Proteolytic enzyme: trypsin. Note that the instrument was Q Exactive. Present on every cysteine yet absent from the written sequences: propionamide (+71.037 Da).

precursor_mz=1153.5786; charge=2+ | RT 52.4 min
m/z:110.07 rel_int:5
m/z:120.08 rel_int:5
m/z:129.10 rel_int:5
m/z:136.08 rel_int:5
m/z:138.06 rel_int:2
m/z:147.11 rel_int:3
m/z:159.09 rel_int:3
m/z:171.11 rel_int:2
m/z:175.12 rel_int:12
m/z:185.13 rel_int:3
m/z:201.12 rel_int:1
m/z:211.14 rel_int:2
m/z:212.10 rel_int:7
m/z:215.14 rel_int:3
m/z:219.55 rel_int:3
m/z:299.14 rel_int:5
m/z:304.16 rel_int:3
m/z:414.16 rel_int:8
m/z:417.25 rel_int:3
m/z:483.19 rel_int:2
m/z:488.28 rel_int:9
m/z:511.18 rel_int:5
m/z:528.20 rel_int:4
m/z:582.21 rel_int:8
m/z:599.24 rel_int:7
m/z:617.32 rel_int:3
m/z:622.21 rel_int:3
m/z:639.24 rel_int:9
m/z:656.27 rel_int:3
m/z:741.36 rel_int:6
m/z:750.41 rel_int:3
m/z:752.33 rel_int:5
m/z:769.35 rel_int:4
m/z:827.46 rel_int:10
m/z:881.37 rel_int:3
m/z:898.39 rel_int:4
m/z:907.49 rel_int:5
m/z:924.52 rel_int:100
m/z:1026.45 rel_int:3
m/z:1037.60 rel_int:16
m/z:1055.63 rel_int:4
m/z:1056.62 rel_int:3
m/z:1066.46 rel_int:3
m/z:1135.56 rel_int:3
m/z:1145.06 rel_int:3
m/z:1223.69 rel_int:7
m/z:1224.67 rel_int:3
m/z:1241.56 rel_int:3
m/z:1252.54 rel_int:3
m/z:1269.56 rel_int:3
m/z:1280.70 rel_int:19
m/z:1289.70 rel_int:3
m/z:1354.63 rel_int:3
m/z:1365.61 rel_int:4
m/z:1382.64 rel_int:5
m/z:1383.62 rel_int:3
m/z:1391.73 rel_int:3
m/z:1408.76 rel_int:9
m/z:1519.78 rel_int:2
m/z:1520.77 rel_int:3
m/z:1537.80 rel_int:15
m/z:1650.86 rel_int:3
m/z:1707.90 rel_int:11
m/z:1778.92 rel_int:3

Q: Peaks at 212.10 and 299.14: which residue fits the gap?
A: The interval measures 87.04 and matches serine (S), residue mass 87.03.

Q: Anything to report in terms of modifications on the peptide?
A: Nope.

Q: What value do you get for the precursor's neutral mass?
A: Multiplying (m/z − 1.00728) by 2 gives a neutral mass of 2305.143 Da.

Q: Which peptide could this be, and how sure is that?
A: PNSDNAGIEQGWLPPLEAIER, 0.98

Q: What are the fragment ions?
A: 175.12 (y1 +R), 304.16 (y2 +E), 417.25 (y3 +I), 488.28 (y4 +A), 617.32 (y5 +E), 827.46 (y7 +PL), 924.52 (y8 +P), 1037.60 (y9 +L), 1223.69 (y10 +W), 1280.70 (y11 +G), 1408.76 (y12 +Q), 1537.80 (y13 +E), 1650.86 (y14 +I), 1707.90 (y15 +G), 1778.92 (y16 +A), 212.10 (b2 +PN), 299.14 (b3 +S), 414.16 (b4 +D), 528.20 (b5 +N), 599.24 (b6 +A), 656.27 (b7 +G), 769.35 (b8 +I), 898.39 (b9 +E), 1026.45 (b10 +Q), 1269.56 (b12 +GW), 1382.64 (b13 +L), 907.49 (y8-NH3), 1391.73 (y12-NH3), 1519.78 (y13-H2O), 1520.77 (y13-NH3), 511.18 (b5-NH3), 582.21 (b6-NH3), 639.24 (b7-NH3), 752.33 (b8-NH3), 881.37 (b9-NH3), 1066.46 (b11-NH3), 1252.54 (b12-NH3), 1365.61 (b13-NH3), 741.36 (a8), 1241.56 (a12), 1354.63 (a13), 1145.06 (parent-NH3^2+), 171.11 (int GI), 185.13 (int AI), 211.14 (int LP), 159.09 (imm. W)